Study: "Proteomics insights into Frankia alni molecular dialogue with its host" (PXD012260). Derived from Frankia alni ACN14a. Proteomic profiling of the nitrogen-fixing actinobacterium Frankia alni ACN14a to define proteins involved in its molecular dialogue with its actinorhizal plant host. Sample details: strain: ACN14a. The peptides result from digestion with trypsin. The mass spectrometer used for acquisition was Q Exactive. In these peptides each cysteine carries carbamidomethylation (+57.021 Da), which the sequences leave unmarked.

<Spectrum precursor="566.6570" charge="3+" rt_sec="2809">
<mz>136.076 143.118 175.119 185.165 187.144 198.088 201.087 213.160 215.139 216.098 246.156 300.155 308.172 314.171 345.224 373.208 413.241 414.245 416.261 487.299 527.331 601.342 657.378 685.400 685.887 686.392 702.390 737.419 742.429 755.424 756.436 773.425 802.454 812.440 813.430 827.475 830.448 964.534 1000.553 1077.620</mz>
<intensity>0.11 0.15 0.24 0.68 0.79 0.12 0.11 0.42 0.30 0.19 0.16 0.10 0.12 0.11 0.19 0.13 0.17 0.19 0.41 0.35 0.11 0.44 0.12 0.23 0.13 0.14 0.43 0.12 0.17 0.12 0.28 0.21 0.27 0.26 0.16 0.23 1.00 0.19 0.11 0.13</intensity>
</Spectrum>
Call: IVEALATGIGATNAAVAR [99%]
Chemical formula: C73H128N22O24
Intensity explained: 62%
Organism: Frankia alni
Observed mass: 1696.949 Da
Residues the ladder does not order: I1-V2, E3-A4, L5-T7
Fragment assignments:
175.119  y1
185.165  a2
198.088  internal TN-H2O
201.087  internal EA
213.160  b2
216.098  internal TN
246.156  y2
300.155  internal VEA
314.171  internal EAL
345.224  y3
413.241  b4
416.261  y4
487.299  y5
601.342  y6
702.390  y7
737.419  b8-H2O
755.424  b8
773.425  y8
812.440  y9-H2O
813.430  y9-NH3
830.448  y9
1000.553  y11
Probable second peptide in the scan: TLLGHVLHAAGTLAAPR, charge 3, m/z 566.67; its peaks: b2 215.139, y4 414.245, y5 527.331, y7 685.400, y8 756.436, y9 827.475, y10 964.534, y11 1077.620